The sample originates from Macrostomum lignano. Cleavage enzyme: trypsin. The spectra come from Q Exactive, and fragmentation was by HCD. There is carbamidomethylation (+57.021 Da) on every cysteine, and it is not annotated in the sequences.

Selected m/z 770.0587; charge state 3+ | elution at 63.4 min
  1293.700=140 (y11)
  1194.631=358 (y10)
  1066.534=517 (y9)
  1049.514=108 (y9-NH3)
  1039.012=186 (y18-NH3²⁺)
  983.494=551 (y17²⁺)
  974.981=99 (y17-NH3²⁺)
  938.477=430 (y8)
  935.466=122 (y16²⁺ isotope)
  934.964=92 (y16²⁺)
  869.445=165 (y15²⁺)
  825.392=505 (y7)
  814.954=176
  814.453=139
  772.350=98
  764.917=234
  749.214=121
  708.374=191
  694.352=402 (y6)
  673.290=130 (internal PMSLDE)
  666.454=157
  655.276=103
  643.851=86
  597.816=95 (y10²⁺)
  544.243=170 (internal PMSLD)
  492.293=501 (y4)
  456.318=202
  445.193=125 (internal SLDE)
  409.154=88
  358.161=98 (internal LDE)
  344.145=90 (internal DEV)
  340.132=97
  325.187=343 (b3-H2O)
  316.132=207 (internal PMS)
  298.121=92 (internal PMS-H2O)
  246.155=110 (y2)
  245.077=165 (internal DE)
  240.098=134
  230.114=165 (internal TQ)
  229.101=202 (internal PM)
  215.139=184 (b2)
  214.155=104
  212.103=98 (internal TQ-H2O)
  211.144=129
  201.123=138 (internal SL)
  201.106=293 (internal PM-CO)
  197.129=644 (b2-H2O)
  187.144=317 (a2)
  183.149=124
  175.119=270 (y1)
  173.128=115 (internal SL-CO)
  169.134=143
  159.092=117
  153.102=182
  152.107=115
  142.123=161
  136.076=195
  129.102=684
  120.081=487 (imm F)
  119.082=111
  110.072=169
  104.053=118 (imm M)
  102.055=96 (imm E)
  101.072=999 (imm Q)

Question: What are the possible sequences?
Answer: LTQPMSLDEVKQLMSDFVAR - high, 99%